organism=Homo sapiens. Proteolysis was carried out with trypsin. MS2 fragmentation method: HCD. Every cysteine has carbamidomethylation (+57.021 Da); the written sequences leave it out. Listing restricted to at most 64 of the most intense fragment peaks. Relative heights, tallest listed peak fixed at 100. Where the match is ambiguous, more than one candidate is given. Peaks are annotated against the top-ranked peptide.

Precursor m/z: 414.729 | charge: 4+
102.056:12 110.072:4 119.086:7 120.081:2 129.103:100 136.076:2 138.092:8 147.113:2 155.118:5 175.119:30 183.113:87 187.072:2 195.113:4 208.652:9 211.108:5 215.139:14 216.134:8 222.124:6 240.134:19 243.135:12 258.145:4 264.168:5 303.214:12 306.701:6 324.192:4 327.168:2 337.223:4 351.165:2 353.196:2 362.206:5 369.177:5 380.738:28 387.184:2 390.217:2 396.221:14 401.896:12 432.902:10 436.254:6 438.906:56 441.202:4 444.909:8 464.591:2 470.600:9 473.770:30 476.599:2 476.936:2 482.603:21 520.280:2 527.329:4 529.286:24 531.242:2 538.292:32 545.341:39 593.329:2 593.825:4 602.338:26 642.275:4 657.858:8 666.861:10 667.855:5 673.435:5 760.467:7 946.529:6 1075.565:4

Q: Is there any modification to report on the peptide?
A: Yes. On the peptide: cyclisation to pyroglutamate on the N-terminus.

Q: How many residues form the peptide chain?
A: Residues: 14.

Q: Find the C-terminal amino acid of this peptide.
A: R, that is, arginine.

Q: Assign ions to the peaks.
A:
102.056  imm. E
175.119  y1
183.113  a2
187.072  int EG
208.652  y3^2
211.108  b2
215.139  int LE-CO
216.134  int SK
240.134  int EK-H2O
243.135  int LE
258.145  int EK
264.168  y4-H2O^2
303.214  y2
324.192  b3
337.223  y5^2
362.206  y12^4
380.738  y6^2
401.896  y10^3
436.254  y7-H2O^2
444.909  y11^3
473.770  y8^2
482.603  y12^3
527.329  y4-H2O
529.286  y9-H2O^2
538.292  y9^2
545.341  y4
593.329  y10-H2O^2
593.825  y10-NH3^2
602.338  y10^2
657.858  y11-H2O^2
666.861  y11^2
673.435  y5
760.467  y6
946.529  y8
1075.565  y9

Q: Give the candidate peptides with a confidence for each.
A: [-17.0265]-QVLEKEGESKELKR
Confidence: 99%
Other candidates: none close